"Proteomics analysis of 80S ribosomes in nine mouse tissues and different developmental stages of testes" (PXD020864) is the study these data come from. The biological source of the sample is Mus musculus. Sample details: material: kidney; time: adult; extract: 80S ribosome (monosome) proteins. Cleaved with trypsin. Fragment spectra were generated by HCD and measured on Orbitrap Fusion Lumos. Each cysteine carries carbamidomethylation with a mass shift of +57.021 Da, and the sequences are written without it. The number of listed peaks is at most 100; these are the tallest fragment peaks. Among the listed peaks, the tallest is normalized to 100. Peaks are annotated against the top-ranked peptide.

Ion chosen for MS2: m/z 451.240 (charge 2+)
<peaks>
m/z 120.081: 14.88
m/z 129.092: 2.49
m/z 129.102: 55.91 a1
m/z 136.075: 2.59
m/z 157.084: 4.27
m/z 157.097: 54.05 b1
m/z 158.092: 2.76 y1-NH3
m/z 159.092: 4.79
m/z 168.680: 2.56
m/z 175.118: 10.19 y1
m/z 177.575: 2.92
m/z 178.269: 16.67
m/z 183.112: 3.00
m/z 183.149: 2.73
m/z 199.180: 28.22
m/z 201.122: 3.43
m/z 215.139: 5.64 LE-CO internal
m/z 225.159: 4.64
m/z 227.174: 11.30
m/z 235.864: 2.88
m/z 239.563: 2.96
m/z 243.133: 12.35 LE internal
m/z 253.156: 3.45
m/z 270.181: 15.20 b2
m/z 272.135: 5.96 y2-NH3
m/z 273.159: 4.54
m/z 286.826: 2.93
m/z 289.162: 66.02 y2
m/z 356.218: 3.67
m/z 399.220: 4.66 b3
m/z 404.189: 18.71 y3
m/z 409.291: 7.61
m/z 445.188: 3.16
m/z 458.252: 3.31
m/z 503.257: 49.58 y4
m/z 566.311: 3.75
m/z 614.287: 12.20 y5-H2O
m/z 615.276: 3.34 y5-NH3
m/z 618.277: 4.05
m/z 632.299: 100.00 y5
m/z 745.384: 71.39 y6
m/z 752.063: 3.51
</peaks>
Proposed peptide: [Carbamyl]-LLEVDNR
Reliability: 85%
Elemental formula: C37H64N12O14
Monoisotopic mass: 900.4665 Da
Bond coverage: 6 of 6
Observed mass: 900.465 Da